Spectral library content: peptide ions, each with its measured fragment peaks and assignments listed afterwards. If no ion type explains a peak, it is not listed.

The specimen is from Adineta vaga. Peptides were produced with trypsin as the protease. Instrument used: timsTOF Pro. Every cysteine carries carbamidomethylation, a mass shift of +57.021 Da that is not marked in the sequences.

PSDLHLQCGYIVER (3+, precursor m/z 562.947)
242.150(10) int. LQ
396.204(19) b_7 2+
403.231(47) y_3
503.738(9) y_8-H2O 2+
516.318(46) y_4
550.264(46) b_5
635.357(17) a_6
637.825(21) y_10 2+
663.344(37) b_6
679.382(14) y_5
694.353(16) y_11 2+
736.400(90) y_6
743.368(11) y_12-NH3 2+
751.879(26) y_12 2+
795.393(100) y_13 2+
896.435(69) y_7
1007.460(23) y_8-NH3
1024.490(26) y_8
1137.573(16) y_9
Reliability: 0.99

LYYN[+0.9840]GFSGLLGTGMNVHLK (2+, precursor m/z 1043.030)
277.153(51) b_2
397.256(39) y_3
555.243(24) b_4
610.365(59) y_5
756.907(23) y_15-H2O 2+
759.334(35) b_6
765.902(37) y_15 2+
798.428(48) y_7
823.424(38) y_16 2+
846.357(29) b_7
904.950(98) y_17 2+
956.492(100) y_9
1016.473(53) b_9
1034.026(37) parent-H2O 2+
1069.588(48) y_10
1129.554(22) b_10
Reliability: 0.99

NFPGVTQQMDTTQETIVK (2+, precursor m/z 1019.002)
246.180(3) y_2
416.193(4) b_4
460.316(8) y_4
483.256(2) int. PGVTQ
487.267(9) a_5
515.264(16) b_5
589.358(11) y_5
599.291(3) b_6-NH3
611.315(12) int. PGVTQQ
616.311(5) b_6
717.413(6) y_6
744.373(3) b_7
818.464(3) y_7
872.431(4) b_8
879.939(6) y_16-NH3 2+
888.449(100) y_16 2+
961.981(4) y_17 2+
962.483(6) y_17 2+ isotope
1003.456(6) b_9
1010.007(4) parent-H2O 2+
1034.533(7) y_9
1165.576(9) y_10
Reliability: 0.99

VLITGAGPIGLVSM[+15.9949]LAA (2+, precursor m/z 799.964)
213.159(30) b_2
332.161(32) int. M[+15.9949]LA
427.293(27) b_4
555.351(100) b_6
584.376(46) a_7
594.364(19) b_7-H2O
607.306(29) y_6
612.371(50) b_7
777.416(19) y_8
822.506(56) b_9
879.529(65) b_10
992.614(83) b_11
1091.684(35) b_12
1092.688(36) b_12 isotope
1097.604(33) y_12-H2O
1160.706(95) b_13-H2O
1178.718(62) b_13
Reliability: 0.99